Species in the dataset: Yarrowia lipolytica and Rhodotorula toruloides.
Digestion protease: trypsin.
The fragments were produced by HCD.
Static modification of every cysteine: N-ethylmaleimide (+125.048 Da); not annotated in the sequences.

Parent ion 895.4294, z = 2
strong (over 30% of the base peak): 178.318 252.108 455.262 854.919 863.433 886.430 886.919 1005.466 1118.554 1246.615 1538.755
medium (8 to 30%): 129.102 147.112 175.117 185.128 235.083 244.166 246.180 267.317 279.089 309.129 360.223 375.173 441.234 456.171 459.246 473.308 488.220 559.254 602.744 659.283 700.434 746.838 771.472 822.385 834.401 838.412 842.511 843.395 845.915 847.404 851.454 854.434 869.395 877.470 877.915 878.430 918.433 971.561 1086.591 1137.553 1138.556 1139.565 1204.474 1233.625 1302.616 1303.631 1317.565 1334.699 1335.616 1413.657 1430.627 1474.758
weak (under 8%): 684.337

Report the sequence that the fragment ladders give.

Charge 2+ and m/z 895.4294 put the neutral mass of the precursor at 1788.844 Da.

y ions, from the C-terminus, starting at water plus a proton (19.018):
y1 147.112: +128.094 = K
y2 246.180: +99.068 = V
y3 360.223: +114.043 = N
y4 473.308: +113.085 = L/I
y6 700.434: +227.126 = a gap consistent with A + R, or L/I + N, or Q + V
y7 771.472: +71.038 = A
y8 842.511: +71.039 = A
y9 971.561: +129.050 = E
y10 1086.591: +115.030 = D
y12 1334.699: +248.108 = a gap consistent with F + T
y14 1538.755: +204.056 = a gap consistent with G + M(+15.99)
Delta (MH+ - last y): 251.10 = a gap consistent with H + N

The b ladder begins at 1.007 (a proton) and is read from the N-terminus:
b2 252.108: +251.101 = a gap consistent with H + N
b3 309.129: +57.021 = G
b4 456.171: +147.042 = M(+15.99)
b? 1204.474: +748.303 = residues not identified by this step
b? 1317.565: +113.091 = L/I

Between the cleavages of b 1204.474 and y 700.434, by the precursor mass: 114.05 = N

Partial sequence: [251.101]GM[+15.9949][248.108]DEAANLLNVK. L stands for leucine or isoleucine, which have the same mass.

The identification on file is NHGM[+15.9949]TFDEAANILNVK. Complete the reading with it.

251.101: NH, 251.102 by calculation
248.108: TF, 248.116 by calculation
Peptide mass: 1788.846 Da (calculated).

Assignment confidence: 0.99
Fragment assignments: 129.102 -> y1-H2O | 147.112 -> y1 | 235.083 -> b2-NH3 | 246.180 -> y2 | 252.108 -> b2 | 309.129 -> b3 | 360.223 -> y3 | 455.262 -> int NILN | 456.171 -> b4 | 473.308 -> y4 | 602.744 -> b11 2+ | 659.283 -> b12 2+ | 700.434 -> y6 | 771.472 -> y7 | 822.385 -> b15 2+ | 838.412 -> y15 2+ | 842.511 -> y8 | 863.433 -> p-CH4SO 2+ | 886.430 -> p-H2O 2+ | 886.919 -> p-NH3 2+ | 971.561 -> y9 | 1086.591 -> y10 | 1204.474 -> b11 | 1233.625 -> y11 | 1317.565 -> b12 | 1334.699 -> y12 | 1430.627 -> b13 | 1474.758 -> y14-CH4SO | 1538.755 -> y14